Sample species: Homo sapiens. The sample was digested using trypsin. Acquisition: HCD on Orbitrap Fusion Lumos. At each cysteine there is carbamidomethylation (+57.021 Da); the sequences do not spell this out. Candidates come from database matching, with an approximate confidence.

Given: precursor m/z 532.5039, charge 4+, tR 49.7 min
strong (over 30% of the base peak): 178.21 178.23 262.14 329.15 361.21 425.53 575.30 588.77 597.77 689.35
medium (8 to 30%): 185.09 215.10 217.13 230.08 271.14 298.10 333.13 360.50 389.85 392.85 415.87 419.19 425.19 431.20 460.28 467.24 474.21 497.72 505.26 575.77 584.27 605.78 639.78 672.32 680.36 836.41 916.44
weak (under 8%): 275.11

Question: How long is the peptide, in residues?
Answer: 17 residues.

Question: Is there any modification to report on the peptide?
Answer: Yes. Reportable: a diglycine remnant of ubiquitin on K6.

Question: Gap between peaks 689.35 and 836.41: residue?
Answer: The spacing comes out at 147.06. That corresponds to phenylalanine (F), residue mass 147.07.

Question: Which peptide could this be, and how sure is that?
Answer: HCEHTK[+114.0429]SLSPFNDVVDK [secure]

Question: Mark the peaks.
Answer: 185.09 internal SP, 215.10 internal DV, 230.08 internal ND, 262.14 y2, 298.10 b2, 329.15 internal NDV, 333.13 b5^2, 361.21 y3, 431.20 b10^3, 460.28 y4, 467.24 y8^2, 497.72 b7^2, 575.30 y5, 588.77 b9-18^2, 597.77 b9^2, 672.32 y6-17, 689.35 y6, 836.41 y7, 916.44 y8-17

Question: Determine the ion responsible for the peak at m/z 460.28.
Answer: That's y4 at m/z 460.28, in other words the last 4 residues (VVDK), charge 1+.

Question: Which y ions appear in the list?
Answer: y2, y3, y4, y5, y6, y7 and y8.

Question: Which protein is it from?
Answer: E3 ubiquitin-protein ligase RNF213 (RNF213, Q63HN8), residues 4110 to 4126.